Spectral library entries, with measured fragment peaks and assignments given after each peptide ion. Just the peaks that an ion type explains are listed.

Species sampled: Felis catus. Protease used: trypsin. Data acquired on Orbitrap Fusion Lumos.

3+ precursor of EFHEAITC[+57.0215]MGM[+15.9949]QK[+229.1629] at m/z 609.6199
(104.05, 17) imm M;
(110.07, 49) imm H;
(133.04, 26) imm C(cam);
(205.06, 11) int. GM[+15.9949];
(230.17, 64) cleaved tag;
(244.16, 9) y2-NH3++;
(326.19, 10) y3++;
(376.27, 100) y1;
(414.18, 31) b3;
(486.32, 9) y2-H2O;
(487.31, 36) y2-NH3;
(504.33, 91) y2;
(525.21, 18) b4-H2O;
(543.22, 23) b4;
(587.37, 11) y3-CH4SO;
(596.25, 28) b5-H2O;
(598.30, 9) y8-H2O++;
(614.26, 49) b5;
(644.39, 57) y4-CH4SO;
(708.39, 35) y4;
(727.34, 33) b6;
(775.43, 10) y5-CH4SO;
(810.38, 24) b7-H2O;
(828.39, 12) b7;
(970.41, 16) b8-H2O;
(988.42, 14) b8;
(1176.49, 9) b10
Confidence: secure

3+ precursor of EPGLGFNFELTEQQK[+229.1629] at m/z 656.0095
(101.07, 9) imm Q;
(102.05, 18) a1;
(120.08, 32) imm F;
(203.10, 7) int. TE-CO;
(209.09, 9) b2-H2O;
(230.17, 26) cleaved tag;
(231.10, 8) int. TE;
(262.12, 8) int. FN;
(277.12, 7) int. FE;
(376.27, 100) y1;
(379.20, 12) b4-H2O;
(391.16, 5) int. NFE;
(436.22, 35) b5-H2O;
(486.32, 5) y2-H2O;
(487.31, 18) y2-NH3;
(504.33, 65) y2;
(583.29, 11) b6-H2O;
(601.30, 5) b6;
(614.38, 7) y3-H2O;
(615.36, 32) y3-NH3;
(632.39, 46) y3;
(697.33, 8) b7-H2O;
(715.34, 14) b7;
(743.43, 9) y4-H2O;
(744.41, 7) y4-NH3;
(761.43, 26) y4;
(844.39, 20) b8-H2O;
(862.40, 17) b8;
(862.48, 16) y5;
(975.56, 5) y6;
(991.45, 20) b9
Confidence: secure

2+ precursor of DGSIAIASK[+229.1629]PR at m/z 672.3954
(158.09, 5) y1-NH3;
(175.12, 8) y1;
(230.17, 29) cleaved tag;
(232.09, 12) a3;
(242.08, 13) b3-H2O;
(260.09, 45) b3;
(272.17, 22) y2;
(345.18, 7) a4;
(355.16, 19) b4-H2O;
(373.17, 13) b4;
(416.21, 7) a5;
(426.20, 15) b5-H2O;
(444.21, 24) b5;
(450.79, 12) y6++;
(486.31, 29) y7++;
(542.85, 31) y8++;
(586.37, 19) y9++;
(614.88, 92) y10++;
(629.43, 11) y3;
(663.39, 27) prec-H2O++;
(716.46, 30) y4;
(770.47, 19) y5-NH3;
(787.50, 85) y5;
(883.55, 12) y6-NH3;
(900.58, 74) y6;
(954.59, 21) y7-NH3;
(971.61, 100) y7
Confidence: secure

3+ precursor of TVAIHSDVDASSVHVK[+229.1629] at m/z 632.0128
(110.07, 75) imm H;
(173.13, 41) a2;
(201.12, 48) b2;
(225.10, 11) int. HS;
(230.17, 61) cleaved tag;
(251.15, 11) int. IH;
(272.16, 50) b3;
(306.70, 53) y3++;
(376.27, 100) y1;
(475.34, 69) y2;
(478.79, 13) y7++;
(536.30, 18) y8++;
(612.40, 72) y3;
(643.35, 17) y10++;
(677.86, 12) y11-H2O++;
(686.87, 39) y11++;
(710.35, 13) b14++;
(711.47, 18) y4;
(746.39, 23) y12-H2O++;
(755.40, 53) y12++;
(798.51, 14) y5;
(823.43, 13) b8;
(885.54, 19) y6;
(1285.69, 14) y10
Confidence: secure

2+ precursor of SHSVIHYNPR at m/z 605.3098
(110.07, 10) imm H;
(197.10, 11) a2;
(207.09, 8) b2-H2O;
(225.10, 70) b2;
(255.14, 8) y2-NH3;
(272.17, 6) y2;
(294.12, 13) b3-H2O;
(312.13, 23) b3;
(343.67, 10) y5++;
(393.19, 13) b4-H2O;
(411.20, 8) b4;
(549.28, 19) y4;
(552.79, 14) y9-H2O++;
(561.79, 10) y9++;
(596.30, 6) prec-H2O++;
(686.34, 44) y5;
(799.42, 45) y6;
(898.49, 42) y7;
(967.50, 9) y8-H2O;
(985.52, 100) y8
Confidence: secure